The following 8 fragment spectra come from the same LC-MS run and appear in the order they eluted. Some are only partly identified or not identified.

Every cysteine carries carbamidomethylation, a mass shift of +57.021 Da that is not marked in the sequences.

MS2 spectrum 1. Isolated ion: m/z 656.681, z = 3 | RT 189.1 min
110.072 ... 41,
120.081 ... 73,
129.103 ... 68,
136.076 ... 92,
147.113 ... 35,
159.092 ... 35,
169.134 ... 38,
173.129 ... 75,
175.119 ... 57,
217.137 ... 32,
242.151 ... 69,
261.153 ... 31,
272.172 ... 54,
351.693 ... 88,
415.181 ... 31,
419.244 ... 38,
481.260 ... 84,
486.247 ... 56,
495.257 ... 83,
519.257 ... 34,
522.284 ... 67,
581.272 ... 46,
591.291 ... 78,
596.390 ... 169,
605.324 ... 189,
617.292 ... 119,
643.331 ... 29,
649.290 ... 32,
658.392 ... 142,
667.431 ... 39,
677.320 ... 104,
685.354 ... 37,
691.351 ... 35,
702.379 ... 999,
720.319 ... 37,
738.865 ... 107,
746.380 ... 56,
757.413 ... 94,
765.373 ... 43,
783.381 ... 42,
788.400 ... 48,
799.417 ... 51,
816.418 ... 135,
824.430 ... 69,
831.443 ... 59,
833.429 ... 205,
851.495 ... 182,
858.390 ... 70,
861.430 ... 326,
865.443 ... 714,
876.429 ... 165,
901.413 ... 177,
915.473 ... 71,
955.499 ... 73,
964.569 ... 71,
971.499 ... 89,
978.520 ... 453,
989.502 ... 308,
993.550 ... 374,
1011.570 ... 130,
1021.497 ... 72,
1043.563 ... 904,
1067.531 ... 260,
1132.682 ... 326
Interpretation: HPKPETEGLLYPWMIR via the M+1 peak (99%)
Protein match: Mitochondrial import inner membrane translocase T I M44, putative (BN1205_068620, B9Q8B1); Species: Toxoplasma gondii
Interpreted peaks:
110.072 ... 41 immonium H,
120.081 ... 73 unassigned,
129.103 ... 68 unassigned,
136.076 ... 92 immonium Y,
147.113 ... 35 unassigned,
159.092 ... 35 immonium W,
169.134 ... 38 unassigned,
173.129 ... 75 unassigned,
175.119 ... 57 y1,
217.137 ... 32 unassigned,
242.151 ... 69 unassigned,
261.153 ... 31 unassigned,
272.172 ... 54 unassigned,
351.693 ... 88 y5++,
415.181 ... 31 int PWM,
419.244 ... 38 y3,
481.260 ... 84 y7-NH3++,
486.247 ... 56 b9-H2O++,
495.257 ... 83 b9++,
519.257 ... 34 unassigned,
522.284 ... 67 unassigned,
581.272 ... 46 unassigned,
591.291 ... 78 unassigned,
596.390 ... 169 unassigned,
605.324 ... 189 y4,
617.292 ... 119 unassigned,
643.331 ... 29 unassigned,
649.290 ... 32 unassigned,
658.392 ... 142 unassigned,
667.431 ... 39 unassigned,
677.320 ... 104 unassigned,
685.354 ... 37 y5-NH3,
691.351 ... 35 unassigned,
702.379 ... 999 y5,
720.319 ... 37 unassigned,
738.865 ... 107 unassigned,
746.380 ... 56 unassigned,
757.413 ... 94 unassigned,
765.373 ... 43 unassigned,
783.381 ... 42 unassigned,
788.400 ... 48 unassigned,
799.417 ... 51 unassigned,
816.418 ... 135 unassigned,
824.430 ... 69 unassigned,
831.443 ... 59 unassigned,
833.429 ... 205 unassigned,
851.495 ... 182 unassigned,
858.390 ... 70 unassigned,
861.430 ... 326 unassigned,
865.443 ... 714 y6,
876.429 ... 165 b8,
901.413 ... 177 unassigned,
915.473 ... 71 y15++,
955.499 ... 73 unassigned,
964.569 ... 71 unassigned,
971.499 ... 89 b9-H2O,
978.520 ... 453 y7,
989.502 ... 308 b9,
993.550 ... 374 unassigned,
1011.570 ... 130 unassigned,
1021.497 ... 72 unassigned,
1043.563 ... 904 unassigned,
1067.531 ... 260 unassigned,
1132.682 ... 326 unassigned

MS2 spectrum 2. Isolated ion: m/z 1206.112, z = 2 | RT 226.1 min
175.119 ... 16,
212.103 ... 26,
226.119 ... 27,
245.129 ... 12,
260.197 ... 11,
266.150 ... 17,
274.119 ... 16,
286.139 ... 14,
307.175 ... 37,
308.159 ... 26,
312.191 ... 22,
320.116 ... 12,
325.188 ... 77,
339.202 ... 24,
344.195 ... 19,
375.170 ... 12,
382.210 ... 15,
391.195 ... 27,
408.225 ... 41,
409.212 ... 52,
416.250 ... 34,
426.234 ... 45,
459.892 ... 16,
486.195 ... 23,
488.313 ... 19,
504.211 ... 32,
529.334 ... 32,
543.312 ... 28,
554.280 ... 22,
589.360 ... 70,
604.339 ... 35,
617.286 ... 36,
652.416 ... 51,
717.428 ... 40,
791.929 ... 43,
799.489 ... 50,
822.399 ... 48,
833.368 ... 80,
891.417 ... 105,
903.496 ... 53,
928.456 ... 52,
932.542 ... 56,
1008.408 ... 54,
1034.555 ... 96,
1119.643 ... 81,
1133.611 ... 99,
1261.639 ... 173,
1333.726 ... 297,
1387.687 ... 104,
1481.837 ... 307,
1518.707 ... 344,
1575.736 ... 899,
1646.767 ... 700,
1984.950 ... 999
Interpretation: NPLTPQIAGPCPTCWLGSVSVR via the M+1 peak (99%)
Protein match: Acyltransferase domain-containing protein (BN1205_064380, B9PM03); Species: Toxoplasma gondii
Interpreted peaks:
175.119 ... 16 y1,
212.103 ... 26 b2,
226.119 ... 27 int PQ,
245.129 ... 12 unassigned,
260.197 ... 11 unassigned,
266.150 ... 17 unassigned,
274.119 ... 16 unassigned,
286.139 ... 14 unassigned,
307.175 ... 37 b3-H2O,
308.159 ... 26 b3-NH3,
312.191 ... 22 int PLT,
320.116 ... 12 unassigned,
325.188 ... 77 b3,
339.202 ... 24 int PQI,
344.195 ... 19 y3-NH3,
375.170 ... 12 unassigned,
382.210 ... 15 unassigned,
391.195 ... 27 unassigned,
408.225 ... 41 b4-H2O,
409.212 ... 52 b4-NH3,
416.250 ... 34 unassigned,
426.234 ... 45 b4,
459.892 ... 16 unassigned,
486.195 ... 23 unassigned,
488.313 ... 19 unassigned,
504.211 ... 32 unassigned,
529.334 ... 32 unassigned,
543.312 ... 28 unassigned,
554.280 ... 22 unassigned,
589.360 ... 70 unassigned,
604.339 ... 35 y6,
617.286 ... 36 unassigned,
652.416 ... 51 unassigned,
717.428 ... 40 y7,
791.929 ... 43 unassigned,
799.489 ... 50 unassigned,
822.399 ... 48 unassigned,
833.368 ... 80 unassigned,
891.417 ... 105 unassigned,
903.496 ... 53 y8,
928.456 ... 52 unassigned,
932.542 ... 56 unassigned,
1008.408 ... 54 unassigned,
1034.555 ... 96 unassigned,
1119.643 ... 81 unassigned,
1133.611 ... 99 unassigned,
1261.639 ... 173 y11,
1333.726 ... 297 unassigned,
1387.687 ... 104 unassigned,
1481.837 ... 307 unassigned,
1518.707 ... 344 y13,
1575.736 ... 899 y14,
1646.767 ... 700 y15,
1984.950 ... 999 y18

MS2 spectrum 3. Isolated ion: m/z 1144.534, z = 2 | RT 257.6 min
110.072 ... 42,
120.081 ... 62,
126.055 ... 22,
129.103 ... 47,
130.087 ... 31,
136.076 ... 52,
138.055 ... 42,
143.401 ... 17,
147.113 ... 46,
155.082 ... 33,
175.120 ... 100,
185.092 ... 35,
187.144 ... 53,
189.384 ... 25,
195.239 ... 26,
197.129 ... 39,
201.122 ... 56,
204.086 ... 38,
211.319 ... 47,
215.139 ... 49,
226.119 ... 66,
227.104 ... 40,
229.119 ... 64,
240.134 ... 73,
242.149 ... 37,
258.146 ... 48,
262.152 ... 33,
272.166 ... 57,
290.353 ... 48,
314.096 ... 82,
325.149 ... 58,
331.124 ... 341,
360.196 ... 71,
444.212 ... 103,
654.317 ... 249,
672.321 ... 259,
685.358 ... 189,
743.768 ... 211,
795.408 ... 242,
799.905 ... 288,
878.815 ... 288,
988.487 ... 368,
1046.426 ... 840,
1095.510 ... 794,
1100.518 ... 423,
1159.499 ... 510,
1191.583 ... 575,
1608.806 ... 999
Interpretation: TNDLLDLDDLLNM[+15.9949]GYSSESR via the M+1 peak (75%)
Interpreted peaks:
110.072 ... 42 unassigned,
120.081 ... 62 unassigned,
126.055 ... 22 unassigned,
129.103 ... 47 unassigned,
130.087 ... 31 unassigned,
136.076 ... 52 immonium Y,
138.055 ... 42 unassigned,
143.401 ... 17 unassigned,
147.113 ... 46 unassigned,
155.082 ... 33 unassigned,
175.120 ... 100 y1,
185.092 ... 35 unassigned,
187.144 ... 53 unassigned,
189.384 ... 25 unassigned,
195.239 ... 26 unassigned,
197.129 ... 39 unassigned,
201.122 ... 56 unassigned,
204.086 ... 38 unassigned,
211.319 ... 47 unassigned,
215.139 ... 49 unassigned,
226.119 ... 66 unassigned,
227.104 ... 40 unassigned,
229.119 ... 64 unassigned,
240.134 ... 73 unassigned,
242.149 ... 37 unassigned,
258.146 ... 48 unassigned,
262.152 ... 33 y2,
272.166 ... 57 unassigned,
290.353 ... 48 unassigned,
314.096 ... 82 b3-NH3,
325.149 ... 58 unassigned,
331.124 ... 341 b3,
360.196 ... 71 unassigned,
444.212 ... 103 b4,
654.317 ... 249 b6-H2O,
672.321 ... 259 b6,
685.358 ... 189 unassigned,
743.768 ... 211 unassigned,
795.408 ... 242 unassigned,
799.905 ... 288 unassigned,
878.815 ... 288 unassigned,
988.487 ... 368 unassigned,
1046.426 ... 840 y9,
1095.510 ... 794 y10-CH4SO,
1100.518 ... 423 unassigned,
1159.499 ... 510 y10,
1191.583 ... 575 unassigned,
1608.806 ... 999 unassigned

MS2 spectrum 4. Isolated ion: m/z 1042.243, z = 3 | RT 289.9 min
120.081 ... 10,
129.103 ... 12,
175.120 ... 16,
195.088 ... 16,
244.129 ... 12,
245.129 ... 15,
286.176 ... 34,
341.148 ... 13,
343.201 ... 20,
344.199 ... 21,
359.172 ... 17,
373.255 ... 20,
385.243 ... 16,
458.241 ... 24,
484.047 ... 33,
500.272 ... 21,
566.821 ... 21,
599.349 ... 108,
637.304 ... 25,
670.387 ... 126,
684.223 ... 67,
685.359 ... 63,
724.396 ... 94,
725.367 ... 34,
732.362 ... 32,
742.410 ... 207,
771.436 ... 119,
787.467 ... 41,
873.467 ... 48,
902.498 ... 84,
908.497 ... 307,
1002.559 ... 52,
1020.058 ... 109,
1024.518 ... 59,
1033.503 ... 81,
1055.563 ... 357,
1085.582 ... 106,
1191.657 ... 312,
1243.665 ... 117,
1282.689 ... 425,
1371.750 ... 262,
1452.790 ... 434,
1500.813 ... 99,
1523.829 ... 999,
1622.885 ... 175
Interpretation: TAIVDKNPFVASSGLVAGINLFHTAPEVVR via the M+2 peak (99%)
Protein match: Coatomer subunit gamma (BN1205_020600, B6KDL6); Species: Toxoplasma gondii
Interpreted peaks:
120.081 ... 10 immonium F,
129.103 ... 12 unassigned,
175.120 ... 16 y1,
195.088 ... 16 unassigned,
244.129 ... 12 int DK,
245.129 ... 15 int PF,
286.176 ... 34 b3,
341.148 ... 13 unassigned,
343.201 ... 20 unassigned,
344.199 ... 21 int PFV,
359.172 ... 17 int NPF,
373.255 ... 20 y3,
385.243 ... 16 b4,
458.241 ... 24 int NPFV,
484.047 ... 33 unassigned,
500.272 ... 21 b5,
566.821 ... 21 unassigned,
599.349 ... 108 y5,
637.304 ... 25 unassigned,
670.387 ... 126 y6,
684.223 ... 67 unassigned,
685.359 ... 63 b14-H2O++,
724.396 ... 94 b7-H2O,
725.367 ... 34 unassigned,
732.362 ... 32 unassigned,
742.410 ... 207 b7,
771.436 ... 119 y7,
787.467 ... 41 unassigned,
873.467 ... 48 unassigned,
902.498 ... 84 unassigned,
908.497 ... 307 y8,
1002.559 ... 52 unassigned,
1020.058 ... 109 unassigned,
1024.518 ... 59 unassigned,
1033.503 ... 81 unassigned,
1055.563 ... 357 y9,
1085.582 ... 106 b10,
1191.657 ... 312 unassigned,
1243.665 ... 117 b12,
1282.689 ... 425 y11,
1371.750 ... 262 unassigned,
1452.790 ... 434 y13,
1500.813 ... 99 b15,
1523.829 ... 999 y14,
1622.885 ... 175 y15

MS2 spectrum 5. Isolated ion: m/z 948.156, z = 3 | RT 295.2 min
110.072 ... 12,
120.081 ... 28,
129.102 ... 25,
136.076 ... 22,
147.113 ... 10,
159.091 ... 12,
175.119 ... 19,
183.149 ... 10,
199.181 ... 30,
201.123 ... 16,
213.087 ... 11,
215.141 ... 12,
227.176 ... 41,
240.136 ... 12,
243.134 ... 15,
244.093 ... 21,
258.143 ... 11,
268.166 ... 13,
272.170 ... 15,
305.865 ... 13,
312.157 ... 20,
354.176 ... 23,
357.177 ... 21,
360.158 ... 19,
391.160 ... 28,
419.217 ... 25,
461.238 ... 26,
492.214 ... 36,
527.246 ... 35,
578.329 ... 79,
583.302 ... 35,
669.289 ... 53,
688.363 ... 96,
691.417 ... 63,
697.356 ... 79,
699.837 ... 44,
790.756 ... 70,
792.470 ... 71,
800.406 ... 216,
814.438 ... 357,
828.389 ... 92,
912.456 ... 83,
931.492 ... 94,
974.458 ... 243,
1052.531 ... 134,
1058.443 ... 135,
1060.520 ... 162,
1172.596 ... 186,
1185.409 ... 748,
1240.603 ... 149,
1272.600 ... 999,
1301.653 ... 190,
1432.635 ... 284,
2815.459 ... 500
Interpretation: HLIDVLTFQDLLCPSNCPAGTAELR via the M+2 peak (90%)
Protein match: Putative kynurenine 3-monooxygenase and-related flavoprotein monooxygenase family (ISS) protein (BN1205_033640, B9QG55); Species: Toxoplasma gondii
Interpreted peaks:
110.072 ... 12 immonium H,
120.081 ... 28 immonium F,
129.102 ... 25 unassigned,
136.076 ... 22 unassigned,
147.113 ... 10 unassigned,
159.091 ... 12 unassigned,
175.119 ... 19 y1,
183.149 ... 10 unassigned,
199.181 ... 30 int LI-CO,
201.123 ... 16 unassigned,
213.087 ... 11 unassigned,
215.141 ... 12 int LT,
227.176 ... 41 int LI,
240.136 ... 12 b4++,
243.134 ... 15 int EL,
244.093 ... 21 int QD,
258.143 ... 11 unassigned,
268.166 ... 13 unassigned,
272.170 ... 15 unassigned,
305.865 ... 13 unassigned,
312.157 ... 20 unassigned,
354.176 ... 23 unassigned,
357.177 ... 21 int QDL,
360.158 ... 19 unassigned,
391.160 ... 28 int FQD,
419.217 ... 25 unassigned,
461.238 ... 26 unassigned,
492.214 ... 36 int TFQD,
527.246 ... 35 int PAGTAE,
578.329 ... 79 b5,
583.302 ... 35 b10-NH3++,
669.289 ... 53 unassigned,
688.363 ... 96 unassigned,
691.417 ... 63 b6,
697.356 ... 79 unassigned,
699.837 ... 44 unassigned,
790.756 ... 70 unassigned,
792.470 ... 71 b7,
800.406 ... 216 unassigned,
814.438 ... 357 y8,
828.389 ... 92 unassigned,
912.456 ... 83 unassigned,
931.492 ... 94 unassigned,
974.458 ... 243 y9,
1052.531 ... 134 unassigned,
1058.443 ... 135 unassigned,
1060.520 ... 162 unassigned,
1172.596 ... 186 y21-H2O++,
1185.409 ... 748 unassigned,
1240.603 ... 149 unassigned,
1272.600 ... 999 y12,
1301.653 ... 190 unassigned,
1432.635 ... 284 y13,
2815.459 ... 500 unassigned

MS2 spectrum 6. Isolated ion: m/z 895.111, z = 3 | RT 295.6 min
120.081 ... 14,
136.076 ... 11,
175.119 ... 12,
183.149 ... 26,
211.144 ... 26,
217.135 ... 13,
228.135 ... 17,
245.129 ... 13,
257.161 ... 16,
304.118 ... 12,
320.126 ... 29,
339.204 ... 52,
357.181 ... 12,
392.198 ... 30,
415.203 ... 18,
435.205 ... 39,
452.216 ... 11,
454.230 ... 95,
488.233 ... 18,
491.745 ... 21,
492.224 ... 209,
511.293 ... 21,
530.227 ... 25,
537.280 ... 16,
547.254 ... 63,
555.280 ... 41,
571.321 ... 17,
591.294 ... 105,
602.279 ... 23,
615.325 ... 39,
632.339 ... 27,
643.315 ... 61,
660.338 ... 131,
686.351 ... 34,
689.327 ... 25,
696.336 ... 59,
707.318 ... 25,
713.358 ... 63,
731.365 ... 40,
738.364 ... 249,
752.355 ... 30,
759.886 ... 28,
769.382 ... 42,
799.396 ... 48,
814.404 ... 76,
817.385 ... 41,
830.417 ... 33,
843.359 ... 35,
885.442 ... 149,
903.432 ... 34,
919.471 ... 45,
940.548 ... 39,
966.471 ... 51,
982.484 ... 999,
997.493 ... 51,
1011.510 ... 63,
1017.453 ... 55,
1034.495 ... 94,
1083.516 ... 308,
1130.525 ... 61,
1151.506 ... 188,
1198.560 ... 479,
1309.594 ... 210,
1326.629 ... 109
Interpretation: W[+31.9898]TLNLATSDLPLQDTPFFVGCQK (90%)
Interpreted peaks:
120.081 ... 14 immonium F,
136.076 ... 11 unassigned,
175.119 ... 12 unassigned,
183.149 ... 26 int LP-CO,
211.144 ... 26 int LP,
217.135 ... 13 int PF-CO,
228.135 ... 17 int LN,
245.129 ... 13 int PF,
257.161 ... 16 y2-H2O,
304.118 ... 12 int TSD,
320.126 ... 29 b2,
339.204 ... 52 int PLQ,
357.181 ... 12 int LQD,
392.198 ... 30 int PFF,
415.203 ... 18 b3-H2O,
435.205 ... 39 y3,
452.216 ... 11 unassigned,
454.230 ... 95 int PLQD,
488.233 ... 18 unassigned,
491.745 ... 21 y8++,
492.224 ... 209 y4,
511.293 ... 21 unassigned,
530.227 ... 25 b4-NH3,
537.280 ... 16 unassigned,
547.254 ... 63 b4,
555.280 ... 41 int PLQDT,
571.321 ... 17 unassigned,
591.294 ... 105 y5,
602.279 ... 23 unassigned,
615.325 ... 39 unassigned,
632.339 ... 27 a5,
643.315 ... 61 b5-NH3,
660.338 ... 131 b5,
686.351 ... 34 unassigned,
689.327 ... 25 unassigned,
696.336 ... 59 unassigned,
707.318 ... 25 unassigned,
713.358 ... 63 b6-H2O,
731.365 ... 40 b6,
738.364 ... 249 y6,
752.355 ... 30 unassigned,
759.886 ... 28 y13-H2O++,
769.382 ... 42 unassigned,
799.396 ... 48 unassigned,
814.404 ... 76 b7-H2O,
817.385 ... 41 unassigned,
830.417 ... 33 unassigned,
843.359 ... 35 unassigned,
885.442 ... 149 y7,
903.432 ... 34 unassigned,
919.471 ... 45 unassigned,
940.548 ... 39 unassigned,
966.471 ... 51 unassigned,
982.484 ... 999 y8,
997.493 ... 51 unassigned,
1011.510 ... 63 unassigned,
1017.453 ... 55 b9-NH3,
1034.495 ... 94 b9,
1083.516 ... 308 unassigned,
1130.525 ... 61 unassigned,
1151.506 ... 188 unassigned,
1198.560 ... 479 y10,
1309.594 ... 210 y11-NH3,
1326.629 ... 109 y11

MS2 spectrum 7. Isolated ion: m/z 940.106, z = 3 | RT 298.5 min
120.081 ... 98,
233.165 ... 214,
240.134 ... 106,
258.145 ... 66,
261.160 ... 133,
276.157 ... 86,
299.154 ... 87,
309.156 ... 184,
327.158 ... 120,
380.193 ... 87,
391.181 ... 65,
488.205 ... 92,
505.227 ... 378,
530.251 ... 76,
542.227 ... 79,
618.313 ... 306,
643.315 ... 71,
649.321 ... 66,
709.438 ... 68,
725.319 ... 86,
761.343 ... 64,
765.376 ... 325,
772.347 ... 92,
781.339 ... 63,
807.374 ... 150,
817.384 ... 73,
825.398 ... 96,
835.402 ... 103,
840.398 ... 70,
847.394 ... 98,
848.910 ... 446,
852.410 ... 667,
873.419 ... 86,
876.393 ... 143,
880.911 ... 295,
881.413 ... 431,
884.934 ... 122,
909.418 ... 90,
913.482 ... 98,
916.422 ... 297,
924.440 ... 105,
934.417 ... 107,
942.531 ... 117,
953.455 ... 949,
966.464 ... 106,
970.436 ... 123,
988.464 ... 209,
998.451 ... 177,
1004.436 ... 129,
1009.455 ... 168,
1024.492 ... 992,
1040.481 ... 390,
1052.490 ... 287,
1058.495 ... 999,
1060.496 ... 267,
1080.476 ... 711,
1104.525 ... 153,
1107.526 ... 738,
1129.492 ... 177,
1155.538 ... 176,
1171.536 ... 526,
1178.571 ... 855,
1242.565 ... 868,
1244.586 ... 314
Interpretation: none found

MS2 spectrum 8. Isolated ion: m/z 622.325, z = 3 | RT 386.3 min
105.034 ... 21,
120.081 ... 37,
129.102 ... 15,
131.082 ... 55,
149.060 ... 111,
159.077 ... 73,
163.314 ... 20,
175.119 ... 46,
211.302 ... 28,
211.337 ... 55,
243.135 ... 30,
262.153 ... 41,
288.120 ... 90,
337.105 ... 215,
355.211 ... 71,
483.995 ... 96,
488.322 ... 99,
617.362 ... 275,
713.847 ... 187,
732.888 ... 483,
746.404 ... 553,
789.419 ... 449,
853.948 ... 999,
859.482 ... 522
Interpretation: SAEIADVVAQLEELLSR with a sodium ion in place of a proton (+21.982 Da); the site is not settled (90%)
Protein match: Uncharacterized protein (BN1205_083300, B9PTP9); Species: Toxoplasma gondii
Interpreted peaks:
105.034 ... 21 unassigned,
120.081 ... 37 unassigned,
129.102 ... 15 unassigned,
131.082 ... 55 a2,
149.060 ... 111 unassigned,
159.077 ... 73 b2,
163.314 ... 20 unassigned,
175.119 ... 46 y1,
211.302 ... 28 unassigned,
211.337 ... 55 unassigned,
243.135 ... 30 int EI,
262.153 ... 41 y2,
288.120 ... 90 b3,
337.105 ... 215 unassigned,
355.211 ... 71 unassigned,
483.995 ... 96 unassigned,
488.322 ... 99 y4,
617.362 ... 275 y5,
713.847 ... 187 unassigned,
732.888 ... 483 y13++,
746.404 ... 553 y6,
789.419 ... 449 unassigned,
853.948 ... 999 y15++,
859.482 ... 522 y7

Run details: Species in the dataset: Homo sapiens and Toxoplasma gondii RH. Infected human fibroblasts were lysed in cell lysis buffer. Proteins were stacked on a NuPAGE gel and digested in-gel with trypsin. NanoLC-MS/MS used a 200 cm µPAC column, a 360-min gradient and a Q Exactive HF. Recorded for this sample: strain: RH AP2XII-1 mAID / AP2XI-2 mAID; material: infected human foreskin fibroblast cells; genotype: AP2XII-1 and AP2XI-2 conditional double knockdown (auxin-inducible degron); treatment: indole-3-acetic acid (AP2 depletion); time: 48 h; medium: DMEM with 10% fetal bovine serum. The digestion used trypsin. Mass spectrometer used: Q Exactive HF.